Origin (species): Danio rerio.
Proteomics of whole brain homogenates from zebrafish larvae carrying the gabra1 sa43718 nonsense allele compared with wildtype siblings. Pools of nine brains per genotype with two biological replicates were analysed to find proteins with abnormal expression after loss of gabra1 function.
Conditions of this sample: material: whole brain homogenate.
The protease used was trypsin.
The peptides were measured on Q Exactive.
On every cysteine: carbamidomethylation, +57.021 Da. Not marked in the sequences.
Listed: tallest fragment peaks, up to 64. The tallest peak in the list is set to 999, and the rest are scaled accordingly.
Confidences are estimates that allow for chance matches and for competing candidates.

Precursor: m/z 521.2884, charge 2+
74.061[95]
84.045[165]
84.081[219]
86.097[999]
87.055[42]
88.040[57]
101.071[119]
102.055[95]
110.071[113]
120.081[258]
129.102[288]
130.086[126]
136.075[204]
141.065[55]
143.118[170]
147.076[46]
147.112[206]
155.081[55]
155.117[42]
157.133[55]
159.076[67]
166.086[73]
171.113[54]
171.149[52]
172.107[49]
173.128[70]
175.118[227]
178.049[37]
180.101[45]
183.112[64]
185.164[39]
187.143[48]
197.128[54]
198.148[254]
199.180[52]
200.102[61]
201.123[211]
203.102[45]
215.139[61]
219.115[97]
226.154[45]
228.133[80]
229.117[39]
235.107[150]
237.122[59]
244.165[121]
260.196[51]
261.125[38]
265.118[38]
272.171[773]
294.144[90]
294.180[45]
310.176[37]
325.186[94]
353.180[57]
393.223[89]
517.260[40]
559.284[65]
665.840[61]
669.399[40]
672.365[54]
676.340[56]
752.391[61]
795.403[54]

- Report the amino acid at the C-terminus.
  R, that is, arginine.

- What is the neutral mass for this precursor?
  1040.562 Da, obtained as 2 × (m/z − 1.00728).

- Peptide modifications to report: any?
  No reportable modification.

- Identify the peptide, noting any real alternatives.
  QAGLLTADPR
Estimated confidence: 99%

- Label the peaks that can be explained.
  86.097 = imm. L/I, 272.171 = y2, 175.118 = y1, 84.045 = imm. Q-17, 101.071 = a1, 74.061 = imm. T, 559.284 = y5, 200.102 = b2, 752.391 = b8-18, 353.180 = b4-17, 88.040 = imm. D, 672.365 = y6, 172.107 = a2

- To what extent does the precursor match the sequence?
  The m/z should be 521.2880 in theory, so the error is +0.8 ppm.

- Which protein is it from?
  Small ribosomal subunit protein uS9m (mrps9, Q0P4B8), residues 355 to 364.